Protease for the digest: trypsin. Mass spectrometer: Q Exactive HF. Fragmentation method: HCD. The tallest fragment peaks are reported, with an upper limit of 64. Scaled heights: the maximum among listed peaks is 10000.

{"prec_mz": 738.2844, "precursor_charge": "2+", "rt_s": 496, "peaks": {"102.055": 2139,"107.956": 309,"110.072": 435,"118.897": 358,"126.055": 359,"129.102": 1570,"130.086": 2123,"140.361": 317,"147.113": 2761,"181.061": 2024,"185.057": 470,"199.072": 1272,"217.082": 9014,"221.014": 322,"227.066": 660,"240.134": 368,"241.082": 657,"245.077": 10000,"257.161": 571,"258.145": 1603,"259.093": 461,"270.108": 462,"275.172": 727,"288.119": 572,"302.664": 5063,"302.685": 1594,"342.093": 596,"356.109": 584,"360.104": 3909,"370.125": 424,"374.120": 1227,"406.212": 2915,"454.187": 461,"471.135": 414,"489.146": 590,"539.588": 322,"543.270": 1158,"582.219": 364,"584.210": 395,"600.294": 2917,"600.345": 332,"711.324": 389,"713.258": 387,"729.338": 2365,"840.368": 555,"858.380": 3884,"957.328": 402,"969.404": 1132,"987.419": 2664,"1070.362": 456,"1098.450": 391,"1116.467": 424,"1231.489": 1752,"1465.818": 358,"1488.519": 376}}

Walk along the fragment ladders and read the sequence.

For the precursor at m/z 738.2844 in charge state 2+, the neutral mass is 1474.554 Da.

The y series goes from the C-terminus, and its starting value is water plus a proton (19.018):
y1 147.113: +128.095 = K
y2 275.172: +128.059 = Q
y3 406.212: +131.040 = M
y4 543.270: +137.058 = H
y5 600.294: +57.024 = G
y6 729.338: +129.044 = E
y7 858.380: +129.042 = E
y8 987.419: +129.039 = E
y9 1116.467: +129.048 = E
y10 1231.489: +115.022 = D
The whole peptide (MH+) lies 244.07 above the last y ion, matching a gap that could be D + E, or M(+15.99) + P

In the b series, reading runs from the N-terminus and begins at a proton (1.007):
b2 245.077: +244.070 = a gap that could be D + E, or M(+15.99) + P
b3 360.104: +115.027 = D
b4 489.146: +129.042 = E
b ion 1070.362: +581.216 = unidentified residues
Gap from the last b ion to MH+ - H2O: 387.19 = unidentified residues

Combined: [244.070 Da]DEEEEGHMQK. These steps give only the mass of each gap.

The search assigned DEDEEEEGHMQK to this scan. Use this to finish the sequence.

The gap of 244.070 is DE, calculated 244.070.
The peptide's calculated mass is 1474.552 Da.

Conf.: 0.99
Peak assignments:
102.055  imm(E)
110.072  imm(H)
129.102  y1-H2O
130.086  y1-NH3
147.113  y1
217.082  a2
227.066  b2-H2O
241.082  internal EE-H2O
245.077  b2
257.161  y2-H2O
258.145  y2-NH3
259.093  internal EE
275.172  y2
342.093  b3-H2O
356.109  internal EDE-H2O
360.104  b3
374.120  internal EDE
406.212  y3
454.187  internal GHMQ
471.135  b4-H2O
489.146  b4
543.270  y4
600.294  y5
711.324  y6-H2O
729.338  y6
840.368  y7-H2O
858.380  y7
969.404  y8-H2O
987.419  y8
1070.362  b9
1098.450  y9-H2O
1116.467  y9
1231.489  y10